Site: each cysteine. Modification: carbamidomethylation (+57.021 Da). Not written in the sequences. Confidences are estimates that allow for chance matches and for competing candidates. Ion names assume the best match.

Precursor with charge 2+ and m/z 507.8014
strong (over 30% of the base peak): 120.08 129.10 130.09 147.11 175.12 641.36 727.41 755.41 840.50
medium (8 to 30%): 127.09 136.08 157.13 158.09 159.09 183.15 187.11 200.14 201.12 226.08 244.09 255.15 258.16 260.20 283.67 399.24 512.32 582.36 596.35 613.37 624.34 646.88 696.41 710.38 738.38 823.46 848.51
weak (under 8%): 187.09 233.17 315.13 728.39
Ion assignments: {"129.10": "y(1)-H2O", "755.41": "b(6)", "641.36": "b(5)", "147.11": "y(1)", "130.09": "y(1)-NH3", "727.41": "a(6)", "399.24": "b(3)", "512.32": "b(4)", "613.37": "a(5)", "738.38": "b(6)-NH3", "260.20": "y(2)", "624.34": "b(5)-NH3", "244.09": "internal-EN", "226.08": "internal-EN-H2O", "728.39": "y(6)-NH3"}
Top hit: RLELENLK
Chance of being right: 0.99
Modifications: none
Formula: C44H79N13O14
Calculated monoisotopic mass: 1013.5869 Da
Mass error: +1.3 ppm
Intensity explained: 58%
Backbone bonds with an ion: 5 of 7
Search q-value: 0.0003
Protein: GTP cyclohydrolase 1 type 2 homolog (TDE_2208, Q73KL0)
Protein positions: 117-124
Taxon: Treponema denticola
Neutral mass: 1013.588 Da
Order taken from the database: R1-E3

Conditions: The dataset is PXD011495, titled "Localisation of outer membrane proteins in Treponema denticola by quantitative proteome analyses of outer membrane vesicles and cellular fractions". Sample source (organism): Treponema denticola ATCC 35405. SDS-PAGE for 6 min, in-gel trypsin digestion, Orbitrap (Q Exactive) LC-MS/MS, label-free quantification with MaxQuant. Recorded for this sample: strain: ATCC 35405. The protein sample was treated with trypsin for digestion. MS instrument: Q Exactive | fragmentation: HCD.